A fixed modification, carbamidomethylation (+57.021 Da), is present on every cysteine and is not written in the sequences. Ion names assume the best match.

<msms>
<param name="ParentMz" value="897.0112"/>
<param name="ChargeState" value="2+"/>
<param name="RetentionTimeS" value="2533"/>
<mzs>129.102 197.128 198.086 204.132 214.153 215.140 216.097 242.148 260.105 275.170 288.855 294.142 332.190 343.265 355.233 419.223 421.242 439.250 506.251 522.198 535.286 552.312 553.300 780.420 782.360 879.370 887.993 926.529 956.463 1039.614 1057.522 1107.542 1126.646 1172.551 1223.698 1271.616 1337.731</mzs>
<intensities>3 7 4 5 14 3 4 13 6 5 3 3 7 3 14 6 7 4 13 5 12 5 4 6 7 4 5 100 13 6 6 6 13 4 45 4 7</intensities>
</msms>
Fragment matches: 926.529 y9; 1039.614 y10; 1126.646 y11; 1223.698 y12; 1337.731 y13; 242.148 b2; 355.233 b3; 129.102 y1-18; 439.250 b4-17; 552.312 b5-18; 553.300 b5-17; 214.153 a2; 197.128 LT-18 internal; 198.086 TN-18 internal; 215.140 LT internal; 216.097 TN internal
Peptide: QLLTNPSLPPSTLQGVK
P(correct): 0.90
Mods: none
Precursor error: -0.9 ppm
Cleavages seen: 7 of 16
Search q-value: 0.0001
Protein's organism: Toxoplasma gondii

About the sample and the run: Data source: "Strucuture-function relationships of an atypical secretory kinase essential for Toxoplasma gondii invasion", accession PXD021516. Derived from Toxoplasma gondii GT1. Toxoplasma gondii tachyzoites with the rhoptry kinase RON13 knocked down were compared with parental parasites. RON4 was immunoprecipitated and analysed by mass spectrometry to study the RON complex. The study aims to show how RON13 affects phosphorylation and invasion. The digesting enzyme was trypsin. Tandem mass spectra were obtained on Q Exactive Plus.